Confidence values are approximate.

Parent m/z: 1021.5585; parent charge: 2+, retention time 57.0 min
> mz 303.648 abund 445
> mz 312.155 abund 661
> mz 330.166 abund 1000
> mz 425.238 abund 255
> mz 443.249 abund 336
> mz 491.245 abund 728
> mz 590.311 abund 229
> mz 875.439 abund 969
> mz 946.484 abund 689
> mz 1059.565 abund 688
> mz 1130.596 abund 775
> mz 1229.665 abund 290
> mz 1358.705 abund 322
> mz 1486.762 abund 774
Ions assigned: y5 = 491.245 | y6 = 590.311 | y9 = 875.439 | y10 = 946.484 | y11 = 1059.565 | y12 = 1130.596 | y13 = 1229.665 | y14 = 1358.705 | y16 = 1486.762 | b3 = 330.166 | b4 = 443.249 | b3-H2O = 312.155 | b4-H2O = 425.238
First choice: LSELLGAEVALAGDLVGESAK
ID confidence: almost certain
Explained intensity: 95% | Protein match: Phosphoglycerate kinase (pgk, A0A9R0NVD3)

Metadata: Sample organism: Amycolatopsis mediterranei S699. Sample conditions: material: cells. The peptides result from digestion with trypsin. The data come from Q Exactive.